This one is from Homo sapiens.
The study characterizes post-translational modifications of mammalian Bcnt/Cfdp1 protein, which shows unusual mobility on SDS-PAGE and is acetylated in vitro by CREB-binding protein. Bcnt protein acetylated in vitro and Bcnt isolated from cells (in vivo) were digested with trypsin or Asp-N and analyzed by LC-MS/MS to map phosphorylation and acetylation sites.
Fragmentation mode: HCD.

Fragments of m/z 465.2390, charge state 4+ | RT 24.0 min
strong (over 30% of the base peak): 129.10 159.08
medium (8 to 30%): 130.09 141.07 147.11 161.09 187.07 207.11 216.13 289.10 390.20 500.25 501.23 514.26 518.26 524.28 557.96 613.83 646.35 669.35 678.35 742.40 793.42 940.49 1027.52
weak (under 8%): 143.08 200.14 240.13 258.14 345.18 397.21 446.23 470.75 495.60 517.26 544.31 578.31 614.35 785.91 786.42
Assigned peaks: 147.11 y(1) +K | 390.20 y(3) +NE | 518.26 y(4) +Q | 646.35 y(5) +K | 793.42 y(6) +F | 397.21 y(6)++ | 940.49 y(7) +F | 470.75 y(7)++ | 1027.52 y(8) +S | 514.26 y(8)++ | 578.31 y(9)++ +K | 613.83 y(10)++ +A | 678.35 y(11)++ +E | 742.40 y(12)++ +K | 785.91 y(13)++ +S | 524.28 y(13)+++ | 557.96 y(14)+++ +T | 187.07 b(2) +DA | 129.10 y(1)-H2O | 130.09 y(1)-NH3 | 258.14 y(2)-H2O | 500.25 y(4)-H2O | 501.23 y(4)-NH3 | 669.35 y(11)-H2O++ | 159.08 a(2) | 200.14 int(AK) | 216.13 int(SK) | 345.18 int(SKE) | 446.23 int(TSKE) | 786.42 y(13)++ isotope
Peptide candidates:
1) DATSKEAKSFFKQNEK (confidence 99%)
Precursor mass error: +0.0 ppm | Share of listed intensity explained: 85% | Source protein: Craniofacial development protein 1 (CFDP1, Q9UEE9) | Position in protein: 183-198 | Neutral mass: 1856.927 Da | Order not fixed by the main ion series: D1-A2, N14-E15